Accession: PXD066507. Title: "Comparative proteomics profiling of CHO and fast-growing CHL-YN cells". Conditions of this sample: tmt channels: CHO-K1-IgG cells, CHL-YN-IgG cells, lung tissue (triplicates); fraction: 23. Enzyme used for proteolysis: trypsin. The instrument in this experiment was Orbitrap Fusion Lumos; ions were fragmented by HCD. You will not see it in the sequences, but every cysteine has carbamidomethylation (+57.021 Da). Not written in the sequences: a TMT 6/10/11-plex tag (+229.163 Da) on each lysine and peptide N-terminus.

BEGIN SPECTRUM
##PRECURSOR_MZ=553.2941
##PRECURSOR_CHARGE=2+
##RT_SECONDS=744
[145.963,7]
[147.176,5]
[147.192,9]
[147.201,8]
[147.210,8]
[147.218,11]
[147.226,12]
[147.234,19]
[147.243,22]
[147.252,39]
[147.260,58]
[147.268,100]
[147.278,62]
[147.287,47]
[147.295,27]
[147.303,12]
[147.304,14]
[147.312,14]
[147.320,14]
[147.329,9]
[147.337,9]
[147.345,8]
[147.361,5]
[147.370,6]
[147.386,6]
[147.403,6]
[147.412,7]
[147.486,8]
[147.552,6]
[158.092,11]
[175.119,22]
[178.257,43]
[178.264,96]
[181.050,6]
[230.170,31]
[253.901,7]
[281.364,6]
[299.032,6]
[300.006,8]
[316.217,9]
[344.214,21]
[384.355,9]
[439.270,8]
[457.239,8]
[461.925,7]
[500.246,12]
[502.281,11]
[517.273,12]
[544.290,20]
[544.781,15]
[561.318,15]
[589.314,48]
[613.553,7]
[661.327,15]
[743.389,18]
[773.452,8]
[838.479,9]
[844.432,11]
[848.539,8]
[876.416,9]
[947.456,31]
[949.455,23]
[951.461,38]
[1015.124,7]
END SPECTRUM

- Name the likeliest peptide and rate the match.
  {"NTGSPGTSR": "99%"}

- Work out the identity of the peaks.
  158.092 = y1-NH3; 175.119 = y1; 230.170 = tag ion; 316.217 = a1; 344.214 = b1; 500.246 = y5-NH3; 502.281 = b3; 517.273 = y5; 544.290 = parent-H2O++; 544.781 = parent-NH3++; 561.318 = a4; 589.314 = b4; 661.327 = y7; 743.389 = b6; 844.432 = b7

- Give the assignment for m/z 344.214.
  m/z 344.214 = b1; the first residue (N), charge 1+.